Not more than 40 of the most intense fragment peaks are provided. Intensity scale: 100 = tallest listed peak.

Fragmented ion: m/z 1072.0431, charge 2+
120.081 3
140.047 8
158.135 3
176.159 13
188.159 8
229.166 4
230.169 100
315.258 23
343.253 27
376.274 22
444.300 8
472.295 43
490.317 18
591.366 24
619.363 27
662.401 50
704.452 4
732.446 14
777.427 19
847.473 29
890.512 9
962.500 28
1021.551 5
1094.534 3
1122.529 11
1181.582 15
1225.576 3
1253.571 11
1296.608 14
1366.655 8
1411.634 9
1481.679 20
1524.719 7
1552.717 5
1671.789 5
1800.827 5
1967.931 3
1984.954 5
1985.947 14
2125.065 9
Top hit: [+229.1629]-IEFLDDC[+57.0215]MIDATNK[+229.1629]
ID confidence: 0.99
Modifications: a TMT 6/10/11-plex tag on the N-terminus, carbamidomethylation on C7 and a TMT 6/10/11-plex tag on K14; Monoisotopic mass: 2142.0743 Da; Backbone bonds with an ion: 13 of 13; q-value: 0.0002; Protein: Probable D-lactate dehydrogenase, mitochondrial (NEMVEDRAFT_v1g173328, A7SQV7); Location: 284-297; Taxon: Nematostella vectensis; Observed mass: 2142.072 Da; Order not fixed by the main ion series: none
Annotated peaks:
* 120.08 = imm F
* 230.17 = cleaved tag
* 315.26 = a1
* 343.25 = b1
* 376.27 = y1
* 444.30 = a2
* 472.30 = b2
* 490.32 = y2
* 591.37 = y3
* 619.36 = b3
* 662.40 = y4
* 704.45 = a4
* 732.45 = b4
* 777.43 = y5
* 847.47 = b5
* 890.51 = y6
* 962.50 = b6
* 1021.55 = y7
* 1094.53 = a7
* 1122.53 = b7
* 1181.58 = y8
* 1225.58 = a8
* 1253.57 = b8
* 1296.61 = y9
* 1366.66 = b9
* 1411.63 = y10
* 1481.68 = b10
* 1524.72 = y11
* 1552.72 = b11
* 1671.79 = y12
* 1800.83 = y13

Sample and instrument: The sample derives from Nematostella vectensis. The sample: material: decellularized mesoglea (extracellular matrix). Enzyme used for proteolysis: trypsin. Analysis was carried out on Q Exactive.